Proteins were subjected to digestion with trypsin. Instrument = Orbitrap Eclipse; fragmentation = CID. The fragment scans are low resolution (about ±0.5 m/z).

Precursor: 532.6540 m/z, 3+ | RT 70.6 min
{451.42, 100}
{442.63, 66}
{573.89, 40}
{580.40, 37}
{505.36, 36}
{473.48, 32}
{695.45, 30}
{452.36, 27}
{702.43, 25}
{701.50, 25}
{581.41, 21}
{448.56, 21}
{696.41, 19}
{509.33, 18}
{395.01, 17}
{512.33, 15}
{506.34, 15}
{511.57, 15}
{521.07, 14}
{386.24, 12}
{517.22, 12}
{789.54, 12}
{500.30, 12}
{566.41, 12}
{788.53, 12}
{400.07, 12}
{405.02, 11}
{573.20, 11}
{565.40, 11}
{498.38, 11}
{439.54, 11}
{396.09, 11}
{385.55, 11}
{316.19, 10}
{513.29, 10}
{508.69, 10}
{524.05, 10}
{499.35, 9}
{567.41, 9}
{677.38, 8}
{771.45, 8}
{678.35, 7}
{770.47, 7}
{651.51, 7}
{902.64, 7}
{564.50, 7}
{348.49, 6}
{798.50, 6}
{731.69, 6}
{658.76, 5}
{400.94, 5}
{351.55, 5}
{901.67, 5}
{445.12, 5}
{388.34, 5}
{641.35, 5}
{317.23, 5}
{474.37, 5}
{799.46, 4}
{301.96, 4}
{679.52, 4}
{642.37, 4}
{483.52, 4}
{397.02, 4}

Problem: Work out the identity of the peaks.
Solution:
451.42 y1 or b6++
442.63 b6-H2O++
580.40 y2
505.36 b2
695.45 y3
701.50 b4
448.56 y5++
395.01 b5++
506.34 b2 iso1
788.53 b5
405.02 y4++
677.38 y3-H2O
770.47 b5-H2O
564.50 b8-H2O++
901.67 b6

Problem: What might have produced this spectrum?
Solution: (+304.21)-SIPVSLDEK(+304.21) (99%)